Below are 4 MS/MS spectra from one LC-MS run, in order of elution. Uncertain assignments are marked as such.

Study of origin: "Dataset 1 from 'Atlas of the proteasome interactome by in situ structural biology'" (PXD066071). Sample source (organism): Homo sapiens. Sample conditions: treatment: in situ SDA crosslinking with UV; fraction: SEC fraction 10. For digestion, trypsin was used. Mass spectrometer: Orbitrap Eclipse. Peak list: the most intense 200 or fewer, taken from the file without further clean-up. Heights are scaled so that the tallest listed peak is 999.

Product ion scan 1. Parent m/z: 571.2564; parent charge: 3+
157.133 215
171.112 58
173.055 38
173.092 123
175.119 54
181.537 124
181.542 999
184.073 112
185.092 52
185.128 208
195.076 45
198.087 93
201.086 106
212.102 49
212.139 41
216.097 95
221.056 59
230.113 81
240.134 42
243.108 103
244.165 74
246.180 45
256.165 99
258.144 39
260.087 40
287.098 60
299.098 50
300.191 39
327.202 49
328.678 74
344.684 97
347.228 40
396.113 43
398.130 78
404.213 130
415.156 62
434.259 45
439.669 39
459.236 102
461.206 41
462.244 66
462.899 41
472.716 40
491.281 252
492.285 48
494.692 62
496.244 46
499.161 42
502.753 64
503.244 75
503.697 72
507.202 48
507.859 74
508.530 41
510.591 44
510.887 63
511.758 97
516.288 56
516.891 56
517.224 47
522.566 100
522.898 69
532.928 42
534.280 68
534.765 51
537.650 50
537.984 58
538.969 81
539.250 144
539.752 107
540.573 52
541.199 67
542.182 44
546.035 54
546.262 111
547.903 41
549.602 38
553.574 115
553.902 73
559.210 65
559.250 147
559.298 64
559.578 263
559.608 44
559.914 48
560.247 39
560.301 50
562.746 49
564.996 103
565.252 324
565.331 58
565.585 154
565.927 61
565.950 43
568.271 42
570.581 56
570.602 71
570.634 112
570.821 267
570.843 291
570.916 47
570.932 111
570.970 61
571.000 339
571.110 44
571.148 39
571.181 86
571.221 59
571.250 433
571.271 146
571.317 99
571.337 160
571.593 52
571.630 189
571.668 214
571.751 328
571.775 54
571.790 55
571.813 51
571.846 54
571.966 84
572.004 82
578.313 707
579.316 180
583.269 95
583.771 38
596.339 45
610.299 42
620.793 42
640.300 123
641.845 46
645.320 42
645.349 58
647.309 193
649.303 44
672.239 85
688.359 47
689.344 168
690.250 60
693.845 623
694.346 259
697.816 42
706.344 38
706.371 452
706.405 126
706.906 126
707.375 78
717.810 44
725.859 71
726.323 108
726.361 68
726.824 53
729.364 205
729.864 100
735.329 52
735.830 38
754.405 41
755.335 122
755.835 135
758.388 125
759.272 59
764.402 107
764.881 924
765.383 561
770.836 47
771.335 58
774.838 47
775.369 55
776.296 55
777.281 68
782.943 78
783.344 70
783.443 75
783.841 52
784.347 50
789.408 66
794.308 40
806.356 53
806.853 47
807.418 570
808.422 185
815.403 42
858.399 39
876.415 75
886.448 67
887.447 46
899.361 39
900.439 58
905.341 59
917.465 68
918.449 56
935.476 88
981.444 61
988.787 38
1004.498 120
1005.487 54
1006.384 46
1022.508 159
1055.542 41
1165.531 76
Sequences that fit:
- GANGDGSMSQTQSGSTVK | 99%
Explained intensity: 29%
Bonds covered: 13 of 17
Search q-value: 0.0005
Termini: one end was not made by the enzyme
Peak annotations: 246.180 y(2) | 347.228 y(3) | 434.259 y(4) | 491.281 y(5) | 578.313 y(6) | 706.371 y(7) | 807.418 y(8) | 404.213 y(8)^2 | 935.476 y(9) | 1022.508 y(10) | 511.758 y(10)^2 | 620.793 y(12)^2 | 649.303 y(13)^2 | 735.329 y(15)^2 | 243.108 b(3) | 415.156 b(5) | 559.210 b(7) | 690.250 b(8) | 777.281 b(9) | 905.341 b(10) | 1006.384 b(11) | 688.359 y(7)-18 | 689.344 y(7)-17 | 344.684 y(7)-18^2 | 789.408 y(8)-18 | 917.465 y(9)-18 | 918.449 y(9)-17 | 459.236 y(9)-18^2 | 1004.498 y(10)-18 | 1005.487 y(10)-17 | 502.753 y(10)-18^2 | 503.244 y(10)-17^2 | 568.271 y(11)-18^2 | 640.300 y(13)-18^2 | 697.816 y(14)-18^2 | 726.323 y(15)-18^2 | 783.344 y(16)-18^2 | 398.130 b(5)-17 | 541.199 b(7)-18 | 542.182 b(7)-17 | 672.239 b(8)-18 | 759.272 b(9)-18 | 565.252 parent-18^3 | 260.087 int(DGS) | 287.098 int(NGD) | 492.285 y(5) iso1 | 565.585 parent-18^3 iso1 | 579.316 y(6) iso1 | 707.375 y(7) iso1 | 726.824 y(15)-18^2 iso1 | 735.830 y(15)^2 iso1 | 783.841 y(16)-18^2 iso1 | 784.347 y(16)-18^2 iso2 | 808.422 y(8) iso1

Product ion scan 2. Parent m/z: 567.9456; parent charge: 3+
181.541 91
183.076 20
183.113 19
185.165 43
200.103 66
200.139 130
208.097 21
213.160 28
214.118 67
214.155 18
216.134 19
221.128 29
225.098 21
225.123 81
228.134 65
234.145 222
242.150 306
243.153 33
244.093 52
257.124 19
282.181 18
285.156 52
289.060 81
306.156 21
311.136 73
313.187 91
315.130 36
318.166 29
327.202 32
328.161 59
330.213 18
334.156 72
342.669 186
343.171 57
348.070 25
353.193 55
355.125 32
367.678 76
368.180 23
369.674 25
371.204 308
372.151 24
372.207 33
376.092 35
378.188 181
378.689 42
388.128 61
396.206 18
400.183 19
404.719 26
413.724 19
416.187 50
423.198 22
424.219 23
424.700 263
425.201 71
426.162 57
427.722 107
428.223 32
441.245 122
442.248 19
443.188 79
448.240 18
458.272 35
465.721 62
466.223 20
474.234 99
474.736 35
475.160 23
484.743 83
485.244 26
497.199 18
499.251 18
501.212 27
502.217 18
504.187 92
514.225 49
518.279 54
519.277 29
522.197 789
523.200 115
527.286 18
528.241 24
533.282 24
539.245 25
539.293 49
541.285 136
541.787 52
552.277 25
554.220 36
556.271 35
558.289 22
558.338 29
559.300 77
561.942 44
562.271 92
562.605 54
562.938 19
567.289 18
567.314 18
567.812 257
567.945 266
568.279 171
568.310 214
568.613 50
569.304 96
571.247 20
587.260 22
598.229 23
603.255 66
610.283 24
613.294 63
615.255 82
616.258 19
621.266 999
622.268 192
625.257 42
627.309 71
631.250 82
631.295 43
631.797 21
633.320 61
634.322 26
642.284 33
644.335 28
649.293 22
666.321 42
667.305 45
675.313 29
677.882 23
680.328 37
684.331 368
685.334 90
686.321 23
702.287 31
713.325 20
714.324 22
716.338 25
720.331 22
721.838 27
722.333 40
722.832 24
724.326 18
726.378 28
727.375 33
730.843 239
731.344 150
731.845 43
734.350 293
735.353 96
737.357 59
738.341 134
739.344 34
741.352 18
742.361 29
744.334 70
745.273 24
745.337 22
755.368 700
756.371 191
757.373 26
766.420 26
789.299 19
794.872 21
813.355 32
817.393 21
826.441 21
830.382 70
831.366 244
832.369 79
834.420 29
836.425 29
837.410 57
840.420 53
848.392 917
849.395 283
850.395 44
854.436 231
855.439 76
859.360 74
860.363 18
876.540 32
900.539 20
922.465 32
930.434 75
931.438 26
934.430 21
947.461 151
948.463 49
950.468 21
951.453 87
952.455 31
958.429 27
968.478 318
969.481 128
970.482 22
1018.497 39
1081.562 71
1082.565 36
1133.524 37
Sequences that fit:
- LQAQQDAVNIVC(triox)HSK | 40%
- other | 60%
Peak annotations: 234.145 y(2) | 371.204 y(3) | 522.197 y(4) | 621.266 y(5) | 311.136 y(5)^2 | 734.350 y(6) | 367.678 y(6)^2 | 848.392 y(7) | 424.700 y(7)^2 | 947.461 y(8) | 474.234 y(8)^2 | 1018.497 y(9) | 1133.524 y(10) | 631.295 y(11)^2 | 730.843 y(13)^2 | 794.872 y(14)^2 | 242.150 b(2) | 313.187 b(3) | 441.245 b(4) | 684.331 b(6) | 755.368 b(7) | 854.436 b(8) | 968.478 b(9) | 1081.562 b(10) | 216.134 y(2)-18 | 353.193 y(3)-18 | 504.187 y(4)-18 | 603.255 y(5)-18 | 716.338 y(6)-18 | 830.382 y(7)-18 | 831.366 y(7)-17 | 416.187 y(7)-17^2 | 930.434 y(8)-17 | 465.721 y(8)-17^2 | 686.321 y(12)-18^2 | 721.838 y(13)-18^2 | 722.333 y(13)-17^2 | 225.123 b(2)-17 | 424.219 b(4)-17 | 552.277 b(5)-17 | 666.321 b(6)-18 | 667.305 b(6)-17 | 737.357 b(7)-18 | 738.341 b(7)-17 | 836.425 b(8)-18 | 837.410 b(8)-17 | 950.468 b(9)-18 | 951.453 b(9)-17 | 214.155 a(2) | 727.375 a(7) | 826.441 a(8) | 561.942 parent-18^3 | 562.271 parent-17^3 | 567.945 parent^3 | 185.165 int(IV-28) | 200.103 int(QA) | 200.139 int(NI-28) | 213.160 int(IV) | 214.118 int(VN) | 225.098 int(HS) | 228.134 int(NI) | 244.093 int(QD) | 257.124 int(QQ) | 285.156 int(AVN) | 289.060 int(C(triox)H) | 315.130 int(QDA) | 327.202 int(VNI) | 328.161 int(QAQ) | 372.151 int(QQD) | 376.092 int(C(triox)HS) | 388.128 int(VC(triox)H) | 400.183 int(DAVN) | 443.188 int(AQQD) | 475.160 int(VC(triox)HS) | 501.212 int(IVC(triox)H) | 243.153 b(2) iso1 | 368.180 y(6)^2 iso1 | 372.207 y(3) iso1 | 425.201 y(7)^2 iso1 | 442.248 b(4) iso1 | 466.223 y(8)-17^2 iso1 | 474.736 y(8)^2 iso1 | 502.217 int(IVC(triox)H) iso1 | 523.200 y(4) iso1 | 562.605 parent-17^3 iso1 | 562.938 parent-17^3 iso2 | 568.279 parent^3 iso1 | 568.613 parent^3 iso2 | 622.268 y(5) iso1 | 631.797 y(11)^2 iso1 | 685.334 b(6) iso1 | 722.832 y(13)-17^2 iso1 | 731.344 y(13)^2 iso1 | 731.845 y(13)^2 iso2 | 735.353 y(6) iso1 | 739.344 b(7)-17 iso1 | 756.371 b(7) iso1 | 757.373 b(7) iso2 | 832.369 y(7)-17 iso1 | 849.395 y(7) iso1 | 850.395 y(7) iso2 | 855.439 b(8) iso1 | 931.438 y(8)-17 iso1 | 948.463 y(8) iso1 | 952.455 b(9)-17 iso1 | 969.481 b(9) iso1 | 970.482 b(9) iso2 | 1082.565 b(10) iso1

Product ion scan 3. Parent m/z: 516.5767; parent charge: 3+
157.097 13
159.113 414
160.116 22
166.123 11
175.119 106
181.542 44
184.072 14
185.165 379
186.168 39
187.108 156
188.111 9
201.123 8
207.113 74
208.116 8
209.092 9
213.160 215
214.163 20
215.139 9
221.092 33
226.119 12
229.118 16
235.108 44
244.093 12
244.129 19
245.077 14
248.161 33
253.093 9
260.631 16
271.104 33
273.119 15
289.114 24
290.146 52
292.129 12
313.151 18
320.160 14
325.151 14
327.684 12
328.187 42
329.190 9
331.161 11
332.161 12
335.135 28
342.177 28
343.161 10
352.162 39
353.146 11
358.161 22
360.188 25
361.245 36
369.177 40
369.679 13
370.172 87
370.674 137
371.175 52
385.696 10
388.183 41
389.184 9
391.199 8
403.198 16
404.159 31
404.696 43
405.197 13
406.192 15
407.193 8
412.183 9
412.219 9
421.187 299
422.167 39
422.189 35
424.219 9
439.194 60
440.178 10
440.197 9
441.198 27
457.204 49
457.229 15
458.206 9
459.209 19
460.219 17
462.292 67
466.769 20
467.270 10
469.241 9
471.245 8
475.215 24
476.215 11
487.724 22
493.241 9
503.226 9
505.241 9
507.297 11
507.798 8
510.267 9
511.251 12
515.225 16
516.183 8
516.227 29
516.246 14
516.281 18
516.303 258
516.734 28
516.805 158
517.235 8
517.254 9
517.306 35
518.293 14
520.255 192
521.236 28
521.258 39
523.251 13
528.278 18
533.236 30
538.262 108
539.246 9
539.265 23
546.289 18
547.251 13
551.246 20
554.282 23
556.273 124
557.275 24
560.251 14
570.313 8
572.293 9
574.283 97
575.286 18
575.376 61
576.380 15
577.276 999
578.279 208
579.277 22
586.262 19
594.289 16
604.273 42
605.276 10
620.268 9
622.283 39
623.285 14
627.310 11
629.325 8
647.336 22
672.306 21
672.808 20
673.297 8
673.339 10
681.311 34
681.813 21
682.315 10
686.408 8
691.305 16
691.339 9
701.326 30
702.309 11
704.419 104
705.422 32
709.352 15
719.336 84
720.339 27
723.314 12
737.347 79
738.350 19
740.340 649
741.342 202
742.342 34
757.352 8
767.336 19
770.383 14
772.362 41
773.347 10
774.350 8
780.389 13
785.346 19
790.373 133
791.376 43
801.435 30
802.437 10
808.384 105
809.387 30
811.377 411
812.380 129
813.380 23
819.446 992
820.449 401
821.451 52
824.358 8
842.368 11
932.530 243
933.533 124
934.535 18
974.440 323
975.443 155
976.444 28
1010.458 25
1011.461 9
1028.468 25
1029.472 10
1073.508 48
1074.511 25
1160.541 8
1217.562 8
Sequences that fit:
- SVGSGSVYAYGVMDR | 99%
Explained intensity: 56%
Bonds covered: 13 of 14
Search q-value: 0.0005
Termini: one end was not made by the enzyme
Peak annotations: 175.119 y(1) | 290.146 y(2) | 421.187 y(3) | 520.255 y(4) | 260.631 y(4)^2 | 577.276 y(5) | 740.340 y(6) | 370.674 y(6)^2 | 811.377 y(7) | 406.192 y(7)^2 | 974.440 y(8) | 487.724 y(8)^2 | 1073.508 y(9) | 1160.541 y(10) | 1217.562 y(11) | 681.311 y(13)^2 | 187.108 b(2) | 244.129 b(3) | 331.161 b(4) | 388.183 b(5) | 475.215 b(6) | 574.283 b(7) | 737.347 b(8) | 808.384 b(9) | 1028.468 b(11) | 273.119 y(2)-17 | 404.159 y(3)-17 | 503.226 y(4)-17 | 560.251 y(5)-17 | 723.314 y(6)-17 | 672.306 y(13)-18^2 | 226.119 b(3)-18 | 313.151 b(4)-18 | 370.172 b(5)-18 | 457.204 b(6)-18 | 556.273 b(7)-18 | 719.336 b(8)-18 | 790.373 b(9)-18 | 1010.458 b(11)-18 | 159.113 a(2) | 360.188 a(5) | 546.289 a(7) | 709.352 a(8) | 780.389 a(9) | 157.097 int(VG) | 207.113 int(YA-28) | 221.092 int(YG) | 235.108 int(YA) | 289.114 int(GSGS) | 292.129 int(AYG) | 320.160 int(YGV) | 391.199 int(AYGV) | 407.193 int(GSVY) | 160.116 a(2) iso1 | 188.111 b(2) iso1 | 208.116 int(YA-28) iso1 | 371.175 y(6)^2 iso1 | 389.184 b(5) iso1 | 422.189 y(3) iso1 | 458.206 b(6)-18 iso1 | 476.215 b(6) iso1 | 521.258 y(4) iso1 | 557.275 b(7)-18 iso1 | 575.286 b(7) iso1 | 578.279 y(5) iso1 | 579.277 y(5) iso2 | 672.808 y(13)-18^2 iso1 | 681.813 y(13)^2 iso1 | 682.315 y(13)^2 iso2 | 720.339 b(8)-18 iso1 | 738.350 b(8) iso1 | 741.342 y(6) iso1 | 742.342 y(6) iso2 | 791.376 b(9)-18 iso1 | 809.387 b(9) iso1 | 812.380 y(7) iso1 | 813.380 y(7) iso2 | 975.443 y(8) iso1 | 976.444 y(8) iso2 | 1011.461 b(11)-18 iso1 | 1029.472 b(11) iso1 | 1074.511 y(9) iso1

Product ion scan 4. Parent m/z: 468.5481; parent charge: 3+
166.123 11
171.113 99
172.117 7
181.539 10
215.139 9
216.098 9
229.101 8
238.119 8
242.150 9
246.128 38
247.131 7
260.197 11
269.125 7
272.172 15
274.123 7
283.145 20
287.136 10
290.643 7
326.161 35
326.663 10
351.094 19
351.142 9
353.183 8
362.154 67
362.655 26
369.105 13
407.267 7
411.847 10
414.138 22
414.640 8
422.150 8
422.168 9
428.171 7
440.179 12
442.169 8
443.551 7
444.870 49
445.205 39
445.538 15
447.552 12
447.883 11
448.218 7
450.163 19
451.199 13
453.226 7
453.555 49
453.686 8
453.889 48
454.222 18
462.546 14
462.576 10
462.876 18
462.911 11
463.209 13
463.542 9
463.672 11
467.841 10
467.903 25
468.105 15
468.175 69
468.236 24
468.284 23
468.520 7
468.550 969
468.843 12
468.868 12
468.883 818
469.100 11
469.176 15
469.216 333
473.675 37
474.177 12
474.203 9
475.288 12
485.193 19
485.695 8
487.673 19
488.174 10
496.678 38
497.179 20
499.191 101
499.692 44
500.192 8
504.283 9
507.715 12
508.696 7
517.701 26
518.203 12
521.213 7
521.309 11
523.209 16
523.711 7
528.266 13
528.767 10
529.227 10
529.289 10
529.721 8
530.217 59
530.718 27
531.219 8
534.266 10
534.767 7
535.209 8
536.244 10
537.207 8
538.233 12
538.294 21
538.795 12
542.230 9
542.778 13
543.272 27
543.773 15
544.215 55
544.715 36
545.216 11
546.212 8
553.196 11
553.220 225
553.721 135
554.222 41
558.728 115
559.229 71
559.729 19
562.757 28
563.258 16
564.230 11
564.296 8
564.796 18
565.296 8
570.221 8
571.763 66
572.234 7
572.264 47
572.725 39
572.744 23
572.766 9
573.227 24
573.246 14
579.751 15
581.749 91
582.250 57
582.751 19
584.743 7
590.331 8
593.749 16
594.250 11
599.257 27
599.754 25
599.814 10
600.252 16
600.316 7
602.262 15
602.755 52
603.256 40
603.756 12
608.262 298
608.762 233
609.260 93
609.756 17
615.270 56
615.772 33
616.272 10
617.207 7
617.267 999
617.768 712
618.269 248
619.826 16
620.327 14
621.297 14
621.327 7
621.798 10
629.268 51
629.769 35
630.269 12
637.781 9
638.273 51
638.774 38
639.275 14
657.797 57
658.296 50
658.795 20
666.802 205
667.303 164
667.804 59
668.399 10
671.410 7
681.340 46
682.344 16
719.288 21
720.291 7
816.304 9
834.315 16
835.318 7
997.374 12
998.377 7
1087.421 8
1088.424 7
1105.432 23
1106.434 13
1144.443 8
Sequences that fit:
- AVASQLDC(cam)NFLK plus a calcium ion in place of two protons (+37.947 Da), site not determined | 90%
Peak annotations: 260.197 y(2) | 407.267 y(3) | 521.309 y(4) | 681.340 y(5) | 834.315 y(6) | 474.203 y(7)^2 | 538.233 y(8)^2 | 581.749 y(9)^2 | 617.267 y(10)^2 | 411.847 y(10)^3 | 666.802 y(11)^2 | 444.870 y(11)^3 | 171.113 b(2) | 242.150 b(3) | 997.374 b(9) | 1144.443 b(10) | 504.283 y(4)-17 | 816.304 y(6)-18 | 529.227 y(8)-18^2 | 529.721 y(8)-17^2 | 572.744 y(9)-18^2 | 608.262 y(10)-18^2 | 657.797 y(11)-18^2 | 462.546 parent-18^3 | 462.876 parent-17^3 | 468.550 parent^3 | 216.098 int(SQ) | 269.125 int(ASQ-18) | 287.136 int(ASQ) | 422.150 int(C(cam)NF) | 172.117 b(2) iso1 | 445.205 y(11)^3 iso1 | 445.538 y(11)^3 iso2 | 463.209 parent-17^3 iso1 | 463.542 parent-17^3 iso2 | 468.883 parent^3 iso1 | 469.216 parent^3 iso2 | 573.246 y(9)-18^2 iso1 | 582.250 y(9)^2 iso1 | 582.751 y(9)^2 iso2 | 608.762 y(10)-18^2 iso1 | 609.260 y(10)-18^2 iso2 | 617.768 y(10)^2 iso1 | 618.269 y(10)^2 iso2 | 658.296 y(11)-18^2 iso1 | 658.795 y(11)-18^2 iso2 | 667.303 y(11)^2 iso1 | 667.804 y(11)^2 iso2 | 682.344 y(5) iso1 | 835.318 y(6) iso1 | 998.377 b(9) iso1